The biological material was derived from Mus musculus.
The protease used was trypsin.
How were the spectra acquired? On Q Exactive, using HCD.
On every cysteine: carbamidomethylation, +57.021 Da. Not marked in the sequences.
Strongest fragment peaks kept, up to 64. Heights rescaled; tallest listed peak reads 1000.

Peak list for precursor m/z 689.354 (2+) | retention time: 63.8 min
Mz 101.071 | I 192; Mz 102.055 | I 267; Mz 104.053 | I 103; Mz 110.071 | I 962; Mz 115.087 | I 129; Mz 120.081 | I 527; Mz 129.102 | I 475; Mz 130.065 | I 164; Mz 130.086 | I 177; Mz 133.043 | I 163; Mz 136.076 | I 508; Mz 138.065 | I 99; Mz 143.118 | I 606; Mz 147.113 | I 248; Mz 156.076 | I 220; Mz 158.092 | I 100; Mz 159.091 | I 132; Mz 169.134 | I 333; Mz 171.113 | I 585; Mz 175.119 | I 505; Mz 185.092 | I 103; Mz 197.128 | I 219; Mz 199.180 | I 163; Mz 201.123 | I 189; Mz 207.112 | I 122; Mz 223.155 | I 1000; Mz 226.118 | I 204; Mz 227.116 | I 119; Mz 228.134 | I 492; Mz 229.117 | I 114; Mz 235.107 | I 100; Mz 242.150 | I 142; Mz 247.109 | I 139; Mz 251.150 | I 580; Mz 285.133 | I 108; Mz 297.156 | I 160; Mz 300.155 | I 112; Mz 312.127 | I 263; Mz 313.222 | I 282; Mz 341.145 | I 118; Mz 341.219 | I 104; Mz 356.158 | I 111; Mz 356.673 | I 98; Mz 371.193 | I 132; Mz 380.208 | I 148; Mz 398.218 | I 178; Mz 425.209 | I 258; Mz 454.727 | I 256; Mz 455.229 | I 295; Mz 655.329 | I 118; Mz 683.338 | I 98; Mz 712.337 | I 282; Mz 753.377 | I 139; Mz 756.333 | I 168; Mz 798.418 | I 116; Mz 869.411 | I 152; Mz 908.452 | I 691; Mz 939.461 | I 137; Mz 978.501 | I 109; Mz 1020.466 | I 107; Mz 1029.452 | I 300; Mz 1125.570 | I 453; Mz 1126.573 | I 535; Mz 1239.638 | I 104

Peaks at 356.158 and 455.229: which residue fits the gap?
Between the peaks lies a gap of 99.071, matching valine (V), for which the residue mass is 99.068.

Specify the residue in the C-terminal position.
The residue is histidine (H).

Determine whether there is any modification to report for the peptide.
No, nothing to report.

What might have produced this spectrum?
1) VAGLEPQDLVEAH	99%

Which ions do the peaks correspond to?
110.071 → Imm-H
908.452 → y8
143.118 → a2
171.113 → b2
228.134 → b3
455.229 → y4
313.222 → a4
102.055 → Imm-E
454.727 → y8 2+
156.076 → y1
101.071 → Imm-Q
242.150 → AGL internal
371.193 → AGLE internal
227.116 → y2
341.145 → PQD internal
300.155 → GLE internal
356.158 → y3
1020.466 → y9-NH3
341.219 → b4
138.065 → y1-H2O
683.338 → y6